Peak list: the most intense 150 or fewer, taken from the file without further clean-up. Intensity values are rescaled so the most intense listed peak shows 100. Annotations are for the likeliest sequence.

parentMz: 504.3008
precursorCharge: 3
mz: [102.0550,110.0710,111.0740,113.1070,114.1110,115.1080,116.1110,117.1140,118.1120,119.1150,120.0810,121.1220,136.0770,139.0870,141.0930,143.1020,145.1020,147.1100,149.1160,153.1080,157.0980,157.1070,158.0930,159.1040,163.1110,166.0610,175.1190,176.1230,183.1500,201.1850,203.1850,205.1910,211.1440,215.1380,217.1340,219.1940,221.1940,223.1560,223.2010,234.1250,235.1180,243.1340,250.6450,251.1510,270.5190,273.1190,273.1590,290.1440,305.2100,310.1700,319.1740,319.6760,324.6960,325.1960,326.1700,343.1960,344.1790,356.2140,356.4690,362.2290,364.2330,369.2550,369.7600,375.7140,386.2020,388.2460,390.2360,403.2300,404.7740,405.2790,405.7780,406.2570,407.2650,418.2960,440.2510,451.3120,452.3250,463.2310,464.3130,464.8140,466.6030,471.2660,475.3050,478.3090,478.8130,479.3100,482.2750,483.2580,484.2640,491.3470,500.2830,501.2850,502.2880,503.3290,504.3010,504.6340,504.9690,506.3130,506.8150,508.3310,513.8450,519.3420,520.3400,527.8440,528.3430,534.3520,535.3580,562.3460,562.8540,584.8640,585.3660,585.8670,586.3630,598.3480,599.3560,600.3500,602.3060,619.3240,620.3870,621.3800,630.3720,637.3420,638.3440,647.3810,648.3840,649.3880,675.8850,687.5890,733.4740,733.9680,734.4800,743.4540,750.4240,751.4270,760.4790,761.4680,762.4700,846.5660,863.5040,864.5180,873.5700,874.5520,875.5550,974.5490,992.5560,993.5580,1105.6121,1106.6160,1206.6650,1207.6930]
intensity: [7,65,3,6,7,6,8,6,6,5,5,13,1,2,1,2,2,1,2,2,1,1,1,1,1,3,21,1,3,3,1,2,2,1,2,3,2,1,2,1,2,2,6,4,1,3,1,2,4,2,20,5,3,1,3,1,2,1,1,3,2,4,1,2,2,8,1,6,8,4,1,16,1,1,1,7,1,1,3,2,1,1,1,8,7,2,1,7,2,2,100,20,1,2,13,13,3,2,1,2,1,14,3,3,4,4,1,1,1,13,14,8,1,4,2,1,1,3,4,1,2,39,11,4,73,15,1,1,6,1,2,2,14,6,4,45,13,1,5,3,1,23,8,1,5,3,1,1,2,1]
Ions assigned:
- y(4), 500.2830
- b(3), 648.3840
- imm(H), 110.0710
- b(4), 761.4680
- y(5), 637.3420
- b(5), 874.5520
- y(1), 175.1190
- y(5)^2, 319.1740
- y(4) 13C, 501.2850
- b(1), 406.2570
- b(3) 13C, 649.3880
- b(2), 519.3420
- y(6), 750.4240
- parent^3, 504.3010
- b(4) 13C, 762.4700
- reporter, 121.1220
- parent^3 13C, 504.6340
- y(5) 13C, 638.3440
- b(5) 13C, 875.5550
- reporter, 116.1110
- imm(E), 102.0550
- y(4)-17, 483.2580
- reporter, 114.1110
- reporter, 113.1070
- y(4)^2, 250.6450
- reporter, 117.1140
- reporter, 115.1080
- y(6) 13C, 751.4270
- a(4), 733.4740
- reporter, 118.1120
- y(3), 403.2300
- y(7), 863.5040
- y(5)^2 13C, 319.6760
- y(8), 992.5560
- reporter, 119.1150
- a(3), 620.3870
- internal-IH, 251.1510
- whole tag, 305.2100
- imm(H) 13C, 111.0740
- y(5)-18, 619.3240
- internal-PL-28, 183.1500
- parent^3 13C2, 504.9690
- y(8) 13C, 993.5580
- internal-PLD, 326.1700
- y(2)-17, 273.1190
- internal-PL, 211.1440
- y(5)-18^2, 310.1700
- internal-IE, 243.1340
- y(2), 290.1440
- internal-HP, 235.1180
- b(6)^2, 506.3130
- y(4)-17 13C, 484.2640
- b(3)-18, 630.3720
- a(2), 491.3470
- y(6)^2, 375.7140
- a(4) 13C, 734.4800
- internal-IIH, 364.2330
- y(3)-17, 386.2020
- b(4)-18, 743.4540
- y(4) 13C2, 502.2880
- internal-IH-28, 223.1560
- y(1)-17, 158.0930
- internal-HPLD, 463.2310
- y(4)-18, 482.2750
- b(6)^2 13C, 506.8150
- internal-IE-28, 215.1380
- y(1)-18, 157.1070
- y(8)-18, 974.5490
- y(1) 13C, 176.1230
Peptide matches:
* [iTRAQ8plex]-TIEIIHPLDR (99%)
PTMs: an iTRAQ 8-plex tag on the N-terminus
Formula: C61[13C]7H115N18[15N]O19
Protein: Uncharacterized protein (PTTT1_LOCUS2700, A0A8J9X2N5)
Protein positions: 62-71
Order not fixed by the main ion series: none

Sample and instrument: The analysed material came from Phaeodactylum tricornutum. The sample: material: cells. The protease used was trypsin. MS used: LTQ Orbitrap Velos.